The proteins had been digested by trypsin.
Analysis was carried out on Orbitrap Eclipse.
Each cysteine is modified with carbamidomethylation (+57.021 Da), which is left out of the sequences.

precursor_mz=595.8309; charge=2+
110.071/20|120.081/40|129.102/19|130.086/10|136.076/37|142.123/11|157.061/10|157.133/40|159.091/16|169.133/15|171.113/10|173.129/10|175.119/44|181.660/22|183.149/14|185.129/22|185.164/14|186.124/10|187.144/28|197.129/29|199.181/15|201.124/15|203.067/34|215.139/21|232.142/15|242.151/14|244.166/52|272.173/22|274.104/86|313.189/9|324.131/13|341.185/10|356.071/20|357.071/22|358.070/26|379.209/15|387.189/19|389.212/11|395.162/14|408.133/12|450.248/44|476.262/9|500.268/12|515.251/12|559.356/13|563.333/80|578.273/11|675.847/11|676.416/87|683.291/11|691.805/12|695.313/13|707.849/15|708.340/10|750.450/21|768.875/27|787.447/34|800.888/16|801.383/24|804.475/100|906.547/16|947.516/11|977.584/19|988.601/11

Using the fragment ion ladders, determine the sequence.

The neutral mass of the precursor (m/z 595.8309, 2+) is 1189.647 Da.

From the C-terminus, the y series, with water plus one proton (19.018) as its origin:
y1 175.119: +156.101 = R
y2 232.142: +57.023 = G
y3 379.209: +147.067 = F
y4 450.248: +71.039 = A
y5 563.333: +113.085 = L/I
y6 676.416: +113.083 = L/I
y7 804.475: +128.059 = Q
y9 988.601: +184.126 = possibly A + L/I
MH+ minus the last y ion: 202.05 = possibly D + S

Series: b; read from: N-terminus; start: a proton (1.007):
b2 203.067: +202.060 = possibly A + M, or D + S
b3 274.104: +71.037 = A
b4 387.189: +113.085 = L/I
b5 515.251: +128.062 = Q

From these steps alone: [gap 202.060]ALQLLAFGR. Leu and Ile weigh the same, so both are written L.

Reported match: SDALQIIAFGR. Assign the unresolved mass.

The gap of 202.060 is SD, calculated 202.059.
Total: 1189.646 Da calculated, 1189.647 Da from the precursor.

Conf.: 99%
Fragment assignments:
175.119  y1 +R
232.142  y2 +G
379.209  y3 +F
450.248  y4 +A
563.333  y5 +I
676.416  y6 +I
804.475  y7 +Q
988.601  y9 +AL
203.067  b2 +SD
274.104  b3 +A
387.189  b4 +L
515.251  b5 +Q
787.447  y7-NH3
157.133  AL-CO internal
185.129  AL internal
242.151  LQ internal
313.189  ALQ internal
120.081  Imm-F